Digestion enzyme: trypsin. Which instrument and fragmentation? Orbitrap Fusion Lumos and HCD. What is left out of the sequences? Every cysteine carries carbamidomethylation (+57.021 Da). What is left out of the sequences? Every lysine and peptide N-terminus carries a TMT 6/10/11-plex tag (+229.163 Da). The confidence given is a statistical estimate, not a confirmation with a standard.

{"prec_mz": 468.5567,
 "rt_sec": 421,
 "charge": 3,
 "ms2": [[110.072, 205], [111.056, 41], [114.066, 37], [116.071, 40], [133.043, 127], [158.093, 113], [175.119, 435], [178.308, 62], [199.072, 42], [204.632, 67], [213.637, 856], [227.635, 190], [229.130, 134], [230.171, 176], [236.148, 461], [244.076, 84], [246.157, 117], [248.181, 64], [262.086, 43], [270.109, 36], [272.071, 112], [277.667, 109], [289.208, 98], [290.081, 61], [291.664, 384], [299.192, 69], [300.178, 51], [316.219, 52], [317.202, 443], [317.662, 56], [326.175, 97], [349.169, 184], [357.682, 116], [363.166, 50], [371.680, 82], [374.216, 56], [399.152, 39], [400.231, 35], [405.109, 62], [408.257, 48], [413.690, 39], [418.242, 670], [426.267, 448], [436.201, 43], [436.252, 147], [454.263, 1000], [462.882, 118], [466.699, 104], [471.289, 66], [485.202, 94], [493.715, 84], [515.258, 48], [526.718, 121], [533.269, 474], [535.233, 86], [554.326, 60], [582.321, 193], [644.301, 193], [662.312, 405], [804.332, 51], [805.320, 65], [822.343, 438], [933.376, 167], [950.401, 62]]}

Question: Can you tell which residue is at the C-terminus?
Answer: Arginine, symbol R.

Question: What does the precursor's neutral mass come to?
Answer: First m/z − 1.00728, then × 3: 1402.648 Da.

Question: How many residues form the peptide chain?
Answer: It has 10 residues.

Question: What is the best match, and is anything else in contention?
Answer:
  SHQCEDTAAR [almost certain, 99%]

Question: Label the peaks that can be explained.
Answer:
m/z 110.072: Imm-H
m/z 133.043: Imm-C(cam)
m/z 158.093: y1-NH3
m/z 175.119: y1
m/z 227.635: b2^2
m/z 229.130: y2-NH3
m/z 230.171: intact tag
m/z 246.157: y2
m/z 262.086: internal-CE-CO
m/z 272.071: internal-CE-H2O
m/z 289.208: a1
m/z 290.081: internal-CE
m/z 291.664: b3^2
m/z 317.202: b1
m/z 363.166: b4-NH3^2
m/z 371.680: b4^2
m/z 400.231: y4-H2O
m/z 405.109: internal-CED
m/z 418.242: y4
m/z 426.267: a2
m/z 436.201: b5^2
m/z 436.252: b2-H2O
m/z 454.263: b2
m/z 462.882: precursor-NH3^3
m/z 466.699: y8-H2O^2
m/z 485.202: b6-NH3^2
m/z 493.715: b6^2
m/z 515.258: y5-H2O
m/z 533.269: y5
m/z 535.233: b7-H2O^2
m/z 554.326: a3
m/z 582.321: b3
m/z 644.301: y6-H2O
m/z 662.312: y6
m/z 804.332: y7-H2O
m/z 805.320: y7-NH3
m/z 822.343: y7
m/z 933.376: y8-NH3
m/z 950.401: y8